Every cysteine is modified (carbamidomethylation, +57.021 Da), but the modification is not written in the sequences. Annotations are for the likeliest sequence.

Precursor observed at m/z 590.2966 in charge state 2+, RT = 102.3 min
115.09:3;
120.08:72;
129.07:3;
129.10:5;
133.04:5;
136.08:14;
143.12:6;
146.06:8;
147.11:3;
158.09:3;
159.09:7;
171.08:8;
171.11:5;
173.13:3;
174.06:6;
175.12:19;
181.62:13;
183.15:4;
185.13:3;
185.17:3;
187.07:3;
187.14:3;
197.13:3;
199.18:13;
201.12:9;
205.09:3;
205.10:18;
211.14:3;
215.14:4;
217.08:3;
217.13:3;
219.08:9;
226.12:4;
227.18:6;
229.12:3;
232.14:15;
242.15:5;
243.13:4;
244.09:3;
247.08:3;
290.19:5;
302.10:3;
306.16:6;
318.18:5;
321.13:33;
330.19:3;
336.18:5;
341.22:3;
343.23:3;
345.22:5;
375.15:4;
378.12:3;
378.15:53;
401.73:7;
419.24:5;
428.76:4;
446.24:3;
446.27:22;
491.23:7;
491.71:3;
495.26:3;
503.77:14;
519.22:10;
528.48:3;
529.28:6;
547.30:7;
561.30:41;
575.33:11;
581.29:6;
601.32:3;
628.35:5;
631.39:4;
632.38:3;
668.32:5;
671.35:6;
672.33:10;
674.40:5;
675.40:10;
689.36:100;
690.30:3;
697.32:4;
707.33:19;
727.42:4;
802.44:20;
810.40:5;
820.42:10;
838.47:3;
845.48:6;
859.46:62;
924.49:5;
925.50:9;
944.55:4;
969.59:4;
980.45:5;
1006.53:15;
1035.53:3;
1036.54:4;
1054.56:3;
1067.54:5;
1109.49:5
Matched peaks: y1+ (175.12); y2+ (232.14); y3+ (345.22); y4+ (446.27); y5+ (561.30); y6+ (689.36); y7+ (802.44); y7++ (401.73); y8+ (859.46); y9+ (1006.53); y9++ (503.77); b1+ (174.06); b2+ (321.13); b3+ (378.15); b4+ (491.23); y1-NH3+ (158.09); y6-H2O+ (671.35); y6-NH3+ (672.33); y6-H2O++ (336.18); a1+ (146.06); p-H2O++ (581.29); int GI-CO (143.12); int GI (171.11); int TL-CO (187.14); int TL-H2O (197.13); int FG (205.10); int TL (215.14); int DT (217.08); int IQ (242.15); int QD (244.09); int FGI (318.18); int FGIQ (446.24); imm F (120.08)
Putative peptide: (ac)-MFGIQDTLGR
Confidence: very high, 99%
Elemental formula: C51H82N14O16S
Monoisotopic mass: 1178.5754 Da
Precursor mass error: +2.8 ppm
Matched intensity: 62%
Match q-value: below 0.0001
Species: Cricetulus griseus
Observed mass: 1178.579 Da
Looks chimeric with: TPLEPPPIVVVVMGPPK/3 at m/z 590.68, with y1+ (147.11); y3+ (341.22); y5+ (529.28); y6+ (628.35); y7+ (727.42); b8+ (845.48)

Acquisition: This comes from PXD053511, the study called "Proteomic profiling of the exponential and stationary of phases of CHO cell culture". In terms of species, the sample is from Cricetulus griseus. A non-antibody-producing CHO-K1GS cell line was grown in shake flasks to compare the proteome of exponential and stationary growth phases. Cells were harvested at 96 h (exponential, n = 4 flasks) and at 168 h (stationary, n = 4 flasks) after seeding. Sample conditions: strain: CHO-K1GS (non-antibody producing); material: cell pellet; medium: CD FortiCHO with 4 mM L-glutamine; treatment: cycloheximide before harvest; dose: 100 µg/ml for 5 min; time: 96 h (exponential phase). Protease for the digest: trypsin. Spectra were acquired by HCD fragmentation; the instrument was Orbitrap Eclipse.